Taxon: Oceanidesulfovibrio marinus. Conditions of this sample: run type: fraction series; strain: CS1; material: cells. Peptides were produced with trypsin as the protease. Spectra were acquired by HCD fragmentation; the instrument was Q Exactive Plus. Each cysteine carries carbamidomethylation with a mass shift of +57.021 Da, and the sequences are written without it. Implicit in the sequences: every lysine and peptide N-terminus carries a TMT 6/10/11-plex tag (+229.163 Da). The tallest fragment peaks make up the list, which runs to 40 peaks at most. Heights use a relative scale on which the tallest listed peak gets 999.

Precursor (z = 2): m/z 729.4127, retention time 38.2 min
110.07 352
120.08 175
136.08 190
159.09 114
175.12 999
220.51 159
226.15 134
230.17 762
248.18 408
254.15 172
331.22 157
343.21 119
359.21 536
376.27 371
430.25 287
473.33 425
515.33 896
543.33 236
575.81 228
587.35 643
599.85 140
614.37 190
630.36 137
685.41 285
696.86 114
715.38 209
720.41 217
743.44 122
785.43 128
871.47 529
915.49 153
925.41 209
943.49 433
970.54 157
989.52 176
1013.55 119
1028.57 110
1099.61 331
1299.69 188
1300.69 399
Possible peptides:
1) EGGLELDGVALR (90%)
Modified residues: only the fixed ones
Chemical formula: C60[13C]4H109N16[15N]O21
Explained intensity: 41%
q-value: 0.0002
Stretches of unproven order: G2-E5, G8-L11
What each peak is: 175.12 is y1, 515.33 is y5, 630.36 is y6, 743.44 is y7, 1099.61 is y11, 359.21 is b1, 715.38 is b5, 943.49 is b7, 331.22 is a1, 720.41 is p-H2O 2+, 230.17 is tag ion